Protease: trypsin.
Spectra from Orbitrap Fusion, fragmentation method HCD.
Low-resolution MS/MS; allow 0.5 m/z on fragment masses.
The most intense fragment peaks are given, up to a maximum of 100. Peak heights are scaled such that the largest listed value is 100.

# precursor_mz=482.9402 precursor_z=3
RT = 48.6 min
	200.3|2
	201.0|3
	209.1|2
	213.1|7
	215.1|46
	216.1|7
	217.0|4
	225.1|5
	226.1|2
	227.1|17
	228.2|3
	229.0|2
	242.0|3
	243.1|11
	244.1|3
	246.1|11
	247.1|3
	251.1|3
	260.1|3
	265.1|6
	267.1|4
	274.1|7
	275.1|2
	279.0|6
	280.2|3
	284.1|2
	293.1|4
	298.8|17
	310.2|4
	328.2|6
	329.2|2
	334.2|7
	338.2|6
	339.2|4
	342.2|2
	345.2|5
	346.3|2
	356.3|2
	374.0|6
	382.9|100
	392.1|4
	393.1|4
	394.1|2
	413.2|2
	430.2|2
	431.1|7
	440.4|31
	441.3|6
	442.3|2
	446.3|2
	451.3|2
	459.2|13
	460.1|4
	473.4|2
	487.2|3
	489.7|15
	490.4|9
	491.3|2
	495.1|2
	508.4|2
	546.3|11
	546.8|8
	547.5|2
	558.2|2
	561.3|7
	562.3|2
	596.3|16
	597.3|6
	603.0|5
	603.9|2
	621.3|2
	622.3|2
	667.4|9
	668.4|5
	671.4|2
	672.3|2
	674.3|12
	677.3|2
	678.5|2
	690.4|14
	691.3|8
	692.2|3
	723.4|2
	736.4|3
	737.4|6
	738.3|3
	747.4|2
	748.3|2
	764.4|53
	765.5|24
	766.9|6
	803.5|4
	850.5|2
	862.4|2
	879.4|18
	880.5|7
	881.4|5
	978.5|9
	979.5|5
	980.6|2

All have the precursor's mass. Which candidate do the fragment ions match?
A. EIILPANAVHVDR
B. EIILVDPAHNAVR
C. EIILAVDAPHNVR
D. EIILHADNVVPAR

B, that is, EIILVDPAHNAVR. b and y ions with a match: 8 for A, 18 for B, 8 for C and 11 for D.

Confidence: high
Peak annotations: 215.1 a2 | 225.1 b2-H2O | 243.1 b2 | 274.1 y2 | 298.8 y5²⁺ | 338.2 b3-H2O | 345.2 y3 | 382.9 y7²⁺ | 440.4 y8²⁺ | 459.2 y4 | 460.1 y4 iso1 | 489.7 y9²⁺ | 546.3 y10²⁺ | 596.3 y5 | 597.3 y5 iso1 | 667.4 y6 | 668.4 y6 iso1 | 764.4 y7 | 765.5 y7 iso1 | 879.4 y8 | 880.5 y8 iso1 | 978.5 y9 | 979.5 y9 iso1